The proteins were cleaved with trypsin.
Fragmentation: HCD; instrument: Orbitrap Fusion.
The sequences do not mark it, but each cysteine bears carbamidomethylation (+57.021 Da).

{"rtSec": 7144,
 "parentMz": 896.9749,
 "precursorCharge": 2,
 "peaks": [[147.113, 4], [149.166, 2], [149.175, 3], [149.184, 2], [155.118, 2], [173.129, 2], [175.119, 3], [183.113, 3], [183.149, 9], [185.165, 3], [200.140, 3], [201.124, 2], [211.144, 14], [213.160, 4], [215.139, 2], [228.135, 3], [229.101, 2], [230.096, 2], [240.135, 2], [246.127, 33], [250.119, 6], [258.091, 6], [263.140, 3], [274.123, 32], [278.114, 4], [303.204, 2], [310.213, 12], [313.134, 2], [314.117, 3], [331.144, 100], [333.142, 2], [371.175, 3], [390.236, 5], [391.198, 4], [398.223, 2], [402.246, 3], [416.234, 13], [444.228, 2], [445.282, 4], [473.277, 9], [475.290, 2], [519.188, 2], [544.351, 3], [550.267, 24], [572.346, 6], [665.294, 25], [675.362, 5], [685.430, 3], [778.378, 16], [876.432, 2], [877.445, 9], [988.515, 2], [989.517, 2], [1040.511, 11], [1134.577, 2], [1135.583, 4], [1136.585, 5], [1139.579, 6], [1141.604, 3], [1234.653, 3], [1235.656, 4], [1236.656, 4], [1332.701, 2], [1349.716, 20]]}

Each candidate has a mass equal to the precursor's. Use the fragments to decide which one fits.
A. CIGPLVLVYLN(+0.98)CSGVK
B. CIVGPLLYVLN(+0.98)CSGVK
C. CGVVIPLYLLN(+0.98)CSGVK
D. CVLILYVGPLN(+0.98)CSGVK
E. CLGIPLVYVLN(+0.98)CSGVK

E, namely CLGIPLVYVLN(+0.98)CSGVK. Count of matched b and y ions: 9 for A, 9 for B, 6 for C, 6 for D and 14 for E.

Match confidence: 99%
Fragment assignments:
| m/z | ion |
|---|---|
| 331.144 | b3 |
| 246.127 | a2 |
| 274.123 | b2 |
| 665.294 | y6 |
| 550.267 | y5 |
| 1349.716 | y12 |
| 778.378 | y7 |
| 211.144 | internal IP |
| 416.234 | a4 |
| 310.213 | internal PLV |
| 1040.511 | y9 |
| 183.149 | internal IP-CO |
| 473.277 | internal PLVY |
| 877.445 | y8 |
| 572.346 | internal PLVYV |
| 1139.579 | y10 |
| 675.362 | y12^2 |
| 390.236 | y4 |
| 213.160 | internal LV |
| 147.113 | y1 |
| 263.140 | internal VY |
| 685.430 | internal PLVYVL |
| 185.165 | internal LV-CO |
| 1234.653 | y11-H2O |
| 303.204 | y3 |
| 444.228 | b4 |
| 475.290 | internal LVYV |
| 313.134 | b3-H2O |
| 1332.701 | y12-NH3 |